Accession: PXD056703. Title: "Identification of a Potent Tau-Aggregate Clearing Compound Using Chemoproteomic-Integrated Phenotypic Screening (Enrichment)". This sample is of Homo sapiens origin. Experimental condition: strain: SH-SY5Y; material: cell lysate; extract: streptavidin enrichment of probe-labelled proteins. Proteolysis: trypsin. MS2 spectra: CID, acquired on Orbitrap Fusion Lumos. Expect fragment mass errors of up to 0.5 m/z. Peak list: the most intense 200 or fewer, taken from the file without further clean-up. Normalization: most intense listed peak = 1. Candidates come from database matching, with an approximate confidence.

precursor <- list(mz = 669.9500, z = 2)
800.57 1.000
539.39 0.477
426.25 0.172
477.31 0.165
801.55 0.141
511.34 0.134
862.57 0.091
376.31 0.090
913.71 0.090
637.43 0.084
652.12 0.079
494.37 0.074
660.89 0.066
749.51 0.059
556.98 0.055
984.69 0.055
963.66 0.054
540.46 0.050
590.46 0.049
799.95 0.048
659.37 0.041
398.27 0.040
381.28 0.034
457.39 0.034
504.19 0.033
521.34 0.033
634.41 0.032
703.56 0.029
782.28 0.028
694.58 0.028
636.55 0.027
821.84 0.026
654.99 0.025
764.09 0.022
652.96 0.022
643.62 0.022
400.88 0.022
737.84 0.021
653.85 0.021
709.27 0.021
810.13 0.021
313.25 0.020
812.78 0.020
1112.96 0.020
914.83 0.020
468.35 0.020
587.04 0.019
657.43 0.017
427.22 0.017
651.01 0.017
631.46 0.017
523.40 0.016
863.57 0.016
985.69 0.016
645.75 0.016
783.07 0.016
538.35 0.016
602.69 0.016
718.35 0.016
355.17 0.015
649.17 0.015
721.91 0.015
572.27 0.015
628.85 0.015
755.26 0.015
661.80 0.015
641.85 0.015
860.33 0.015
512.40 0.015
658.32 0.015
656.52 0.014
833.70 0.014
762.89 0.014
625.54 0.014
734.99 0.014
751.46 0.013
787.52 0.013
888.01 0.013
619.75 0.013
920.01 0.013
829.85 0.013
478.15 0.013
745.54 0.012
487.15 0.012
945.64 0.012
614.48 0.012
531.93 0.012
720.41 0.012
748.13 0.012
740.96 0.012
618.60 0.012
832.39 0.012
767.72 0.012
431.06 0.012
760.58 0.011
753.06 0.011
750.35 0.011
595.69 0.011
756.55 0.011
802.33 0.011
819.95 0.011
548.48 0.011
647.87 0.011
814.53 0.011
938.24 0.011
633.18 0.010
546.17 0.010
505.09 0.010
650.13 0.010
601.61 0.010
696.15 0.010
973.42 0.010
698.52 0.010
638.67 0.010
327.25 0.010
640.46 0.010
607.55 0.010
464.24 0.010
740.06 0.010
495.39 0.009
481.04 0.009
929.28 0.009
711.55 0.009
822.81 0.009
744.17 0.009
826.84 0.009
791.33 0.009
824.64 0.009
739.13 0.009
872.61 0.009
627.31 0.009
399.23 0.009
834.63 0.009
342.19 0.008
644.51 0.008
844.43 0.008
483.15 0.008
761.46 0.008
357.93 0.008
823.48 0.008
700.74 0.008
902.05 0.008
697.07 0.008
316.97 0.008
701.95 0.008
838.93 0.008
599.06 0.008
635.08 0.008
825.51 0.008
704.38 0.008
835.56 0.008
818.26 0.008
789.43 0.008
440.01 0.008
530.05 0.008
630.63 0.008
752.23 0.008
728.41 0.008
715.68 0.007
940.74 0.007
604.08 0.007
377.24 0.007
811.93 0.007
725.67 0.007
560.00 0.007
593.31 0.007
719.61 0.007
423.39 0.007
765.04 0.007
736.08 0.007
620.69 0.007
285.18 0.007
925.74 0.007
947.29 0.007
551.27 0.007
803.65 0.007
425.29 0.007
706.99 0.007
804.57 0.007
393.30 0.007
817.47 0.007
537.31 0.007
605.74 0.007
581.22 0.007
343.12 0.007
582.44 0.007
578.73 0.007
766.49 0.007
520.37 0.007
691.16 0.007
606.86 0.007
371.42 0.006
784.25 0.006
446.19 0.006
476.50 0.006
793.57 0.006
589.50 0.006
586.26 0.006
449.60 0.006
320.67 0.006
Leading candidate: LLGAALPLLTK(tmt) (almost certain)
Calculated monoisotopic mass: 1337.8849 Da
Error: +0.4 ppm
Intensity explained: 56%
Backbone bonds with an ion: 8 of 10
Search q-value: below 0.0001
Protein: Myb-binding protein 1A (MYBBP1A, Q9BQG0)
Neutral mass: 1337.885 Da
Order not fixed by the main ion series: G3-A4
Annotated peaks: {"800.57": "y5", "539.39": "b6", "426.25": "b5", "477.31": "y2", "801.55": "y5 iso1", "511.34": "a6", "862.57": "b9", "376.31": "y1", "913.71": "y6", "749.51": "b8", "556.98": "y9^2", "984.69": "y7", "963.66": "b10", "540.46": "b6 iso1", "590.46": "y3", "398.27": "a5", "457.39": "y6^2", "521.34": "b6-18", "703.56": "y4", "636.55": "b7", "400.88": "y5^2", "914.83": "y6 iso1", "427.22": "b5 iso1", "863.57": "b9 iso1", "985.69": "y7 iso1", "478.15": "y2 iso1", "750.35": "b8 iso1", "704.38": "y4 iso1", "377.24": "y1 iso1"}